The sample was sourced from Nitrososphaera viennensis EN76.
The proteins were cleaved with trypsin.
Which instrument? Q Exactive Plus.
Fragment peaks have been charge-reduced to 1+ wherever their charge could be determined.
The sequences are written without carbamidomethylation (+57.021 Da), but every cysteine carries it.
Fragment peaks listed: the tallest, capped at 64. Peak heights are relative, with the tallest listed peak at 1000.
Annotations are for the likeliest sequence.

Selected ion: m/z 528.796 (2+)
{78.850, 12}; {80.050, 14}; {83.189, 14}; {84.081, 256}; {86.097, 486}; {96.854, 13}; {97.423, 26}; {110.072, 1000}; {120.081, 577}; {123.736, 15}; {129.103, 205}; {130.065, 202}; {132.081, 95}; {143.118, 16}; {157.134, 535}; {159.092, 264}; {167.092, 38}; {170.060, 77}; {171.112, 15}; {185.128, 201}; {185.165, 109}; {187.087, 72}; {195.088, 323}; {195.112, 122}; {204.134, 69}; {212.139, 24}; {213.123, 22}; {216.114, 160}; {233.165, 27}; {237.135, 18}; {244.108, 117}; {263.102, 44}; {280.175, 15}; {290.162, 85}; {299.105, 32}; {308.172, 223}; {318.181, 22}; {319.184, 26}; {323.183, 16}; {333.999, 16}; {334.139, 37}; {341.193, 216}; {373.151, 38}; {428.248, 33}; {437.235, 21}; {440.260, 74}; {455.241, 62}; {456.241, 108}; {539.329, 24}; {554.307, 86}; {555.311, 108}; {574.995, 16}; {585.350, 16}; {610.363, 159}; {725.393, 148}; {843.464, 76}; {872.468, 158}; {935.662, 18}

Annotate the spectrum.
y2 +GK: 204.134
y3 +H: 341.193
y4 +V: 440.260
y5 +V: 539.329
y6 +A: 610.363
y7 +D: 725.393
y8 +F: 872.468
b2 +AL: 185.128
y1-H2O: 129.103
y3-H2O: 323.183
a2: 157.134
internal AV-CO: 143.118
internal HG-CO: 167.092
internal AV: 171.112
internal HG: 195.088
internal VH: 237.135
internal FD: 263.102
internal FDA: 334.139
immonium K-NH3: 84.081
immonium L/I: 86.097
immonium H: 110.072
immonium F: 120.081

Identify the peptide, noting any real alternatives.
ALFDAVVHGK, very high

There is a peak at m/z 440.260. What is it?
Peak m/z 440.260 -> y4: the last 4 residues (VHGK), charge 1+.

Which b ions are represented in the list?
b2.

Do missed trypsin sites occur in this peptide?
There are none.